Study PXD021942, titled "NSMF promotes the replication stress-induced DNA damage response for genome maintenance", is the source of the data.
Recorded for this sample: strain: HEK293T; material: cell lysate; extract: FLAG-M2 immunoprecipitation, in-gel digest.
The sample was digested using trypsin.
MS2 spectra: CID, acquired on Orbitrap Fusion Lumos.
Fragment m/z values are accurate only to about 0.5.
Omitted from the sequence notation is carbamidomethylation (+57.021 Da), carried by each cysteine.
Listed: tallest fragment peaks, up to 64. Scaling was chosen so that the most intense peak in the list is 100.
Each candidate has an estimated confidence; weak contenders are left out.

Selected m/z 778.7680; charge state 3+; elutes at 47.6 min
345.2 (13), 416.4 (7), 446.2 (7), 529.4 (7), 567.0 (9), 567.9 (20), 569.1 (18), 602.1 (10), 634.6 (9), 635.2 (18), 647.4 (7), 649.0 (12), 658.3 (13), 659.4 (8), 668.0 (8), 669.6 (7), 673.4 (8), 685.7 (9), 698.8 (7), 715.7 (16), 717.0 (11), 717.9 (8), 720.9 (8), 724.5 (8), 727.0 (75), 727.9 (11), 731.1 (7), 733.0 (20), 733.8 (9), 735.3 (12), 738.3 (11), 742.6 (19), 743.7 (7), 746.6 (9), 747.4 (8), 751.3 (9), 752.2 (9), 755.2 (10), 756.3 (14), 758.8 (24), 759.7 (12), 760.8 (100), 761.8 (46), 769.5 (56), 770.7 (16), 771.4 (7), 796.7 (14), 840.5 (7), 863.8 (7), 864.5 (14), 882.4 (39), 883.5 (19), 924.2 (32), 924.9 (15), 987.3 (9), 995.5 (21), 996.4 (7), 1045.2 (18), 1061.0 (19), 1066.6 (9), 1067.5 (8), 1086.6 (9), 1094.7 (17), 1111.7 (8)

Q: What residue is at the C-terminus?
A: K (lysine).

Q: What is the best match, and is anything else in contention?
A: TISGEPALLPSPEAEAIELAVVK
How sure: very high
Lower-ranked matches: none

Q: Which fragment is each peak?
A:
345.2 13 y3
416.4 7 y4
446.2 7 ?
529.4 7 y5
567.0 9 ?
567.9 20 ?
569.1 18 ?
602.1 10 ?
634.6 9 ?
635.2 18 y12^2
647.4 7 ?
649.0 12 ?
658.3 13 y6
659.4 8 ?
668.0 8 ?
669.6 7 ?
673.4 8 b14-18^2
685.7 9 ?
698.8 7 ?
715.7 16 ?
717.0 11 ?
717.9 8 ?
720.9 8 ?
724.5 8 ?
727.0 75 y14^2
727.9 11 ?
731.1 7 ?
733.0 20 ?
733.8 9 ?
735.3 12 ?
738.3 11 ?
742.6 19 ?
743.7 7 ?
746.6 9 ?
747.4 8 ?
751.3 9 b8-18
752.2 9 ?
755.2 10 ?
756.3 14 ?
758.8 24 ?
759.7 12 ?
760.8 100 ?
761.8 46 ?
769.5 56 b8
770.7 16 ?
771.4 7 y7
796.7 14 ?
840.5 7 ?
863.8 7 ?
864.5 14 b9-18
882.4 39 b9
883.5 19 b9 iso1
924.2 32 y18^2
924.9 15 ?
987.3 9 ?
995.5 21 b20^2
996.4 7 ?
1045.2 18 b21^2
1061.0 19 y21^2
1066.6 9 b11
1067.5 8 b11 iso1
1086.6 9 ?
1094.7 17 b22^2
1111.7 8 ?

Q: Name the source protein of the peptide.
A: NMDA receptor synaptonuclear signaling and neuronal migration factor (NSMF, Q6X4W1), residues 103 to 125.

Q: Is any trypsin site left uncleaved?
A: None present.

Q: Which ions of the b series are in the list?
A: b8, b9, b11, b20, b21 and b22.